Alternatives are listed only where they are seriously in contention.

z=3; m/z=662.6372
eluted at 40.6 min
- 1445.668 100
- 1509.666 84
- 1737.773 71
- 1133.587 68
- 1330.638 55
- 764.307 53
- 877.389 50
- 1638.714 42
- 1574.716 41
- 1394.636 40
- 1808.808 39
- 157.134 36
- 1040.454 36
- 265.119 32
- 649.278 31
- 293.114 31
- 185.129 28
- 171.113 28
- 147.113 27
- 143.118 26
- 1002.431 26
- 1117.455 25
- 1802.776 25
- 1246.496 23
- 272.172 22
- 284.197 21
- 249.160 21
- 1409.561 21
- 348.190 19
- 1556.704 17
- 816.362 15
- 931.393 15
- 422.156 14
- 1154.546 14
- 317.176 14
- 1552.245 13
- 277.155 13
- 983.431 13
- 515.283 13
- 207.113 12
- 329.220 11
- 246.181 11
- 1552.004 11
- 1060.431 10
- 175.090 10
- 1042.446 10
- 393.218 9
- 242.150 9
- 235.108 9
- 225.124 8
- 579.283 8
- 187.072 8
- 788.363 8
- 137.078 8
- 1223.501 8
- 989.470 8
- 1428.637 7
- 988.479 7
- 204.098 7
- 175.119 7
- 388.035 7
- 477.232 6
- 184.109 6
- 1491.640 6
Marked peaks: y1 at 147.113, a2 at 157.134, b2 at 185.129, y2 at 246.181, y3-64 at 329.220, b3 at 348.190, y3 at 393.218, b4 at 477.232, y5-64 at 515.283, y5 at 579.283, b6 at 649.278, y9-64 at 988.479, y12-64 at 1330.638, y12 at 1394.636, y13-64 at 1445.668, y13-18 at 1491.640, y13 at 1509.666, y14-64 at 1574.716, y14 at 1638.714, y15-64 at 1737.773, y16-64 at 1808.808
What it could be:
1. LAYEN[Deamidated]GERPFNDADM[Oxidation]VK, 0.90
Modifications: deamidation on N5 and oxidation on M15; Calculated monoisotopic mass: 1984.8837 Da; Share of listed intensity explained: 47%; Backbone bonds with an ion: 9 of 16; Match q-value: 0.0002; Protein match: Probable sugar-binding periplasmic protein (FUT82_15225, A0A0B7GUY2); Position in protein: 213-229; Order not shown by the fragments: L1-A2, E7-D12, A13-D14

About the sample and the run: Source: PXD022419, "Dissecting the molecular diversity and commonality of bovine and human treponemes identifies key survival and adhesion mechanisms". Sample conditions: organism: Treponema phagedenis; material: cell pellet. The proteins underwent trypsin digestion. MS instrument: Q Exactive.